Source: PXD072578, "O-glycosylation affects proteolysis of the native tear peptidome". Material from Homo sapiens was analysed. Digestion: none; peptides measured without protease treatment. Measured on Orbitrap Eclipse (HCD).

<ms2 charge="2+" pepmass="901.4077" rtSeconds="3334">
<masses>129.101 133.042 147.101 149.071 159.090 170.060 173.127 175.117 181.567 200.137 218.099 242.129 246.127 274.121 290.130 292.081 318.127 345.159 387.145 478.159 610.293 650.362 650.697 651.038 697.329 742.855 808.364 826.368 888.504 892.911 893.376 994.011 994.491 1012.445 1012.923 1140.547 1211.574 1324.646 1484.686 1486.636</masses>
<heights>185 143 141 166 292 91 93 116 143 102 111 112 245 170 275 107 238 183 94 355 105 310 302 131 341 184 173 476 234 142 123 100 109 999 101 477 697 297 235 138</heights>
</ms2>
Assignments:
* 175.117 = y1 +R
* 610.293 = y5
* 697.329 = y6 +S
* 826.368 = y7 +E
* 1012.445 = y8 +W
* 1140.547 = y9 +K
* 1211.574 = y10 +A
* 1324.646 = y11 +L
* 1484.686 = y12 +C[+57.0215]
* 742.855 = y12^2+
* 808.364 = y13^2+ +M
* 318.127 = b2 +WM
* 478.159 = b3 +C[+57.0215]
* 290.130 = a2
* 892.911 = p-17^2+
* 200.137 = AK internal
* 246.127 = C[+57.0215]L-28 internal
* 274.121 = C[+57.0215]L internal
* 345.159 = C[+57.0215]LA internal
* 133.042 = Imm-C(cam)
* 159.090 = Imm-W
Matches:
1) WMC[+57.0215]LAKWESGYNTR [almost certain, 99%]
Modified residues: carbamidomethylation on C3 | Chemical formula: C80H116N22O22S2 | Monoisotopic mass: 1800.8076 Da | Intensity explained: 69% | Bond coverage: 10 of 13 | From protein: Lysozyme C (LYZ, P61626) | Protein's organism: Homo sapiens | Order taken from the database: G10-T13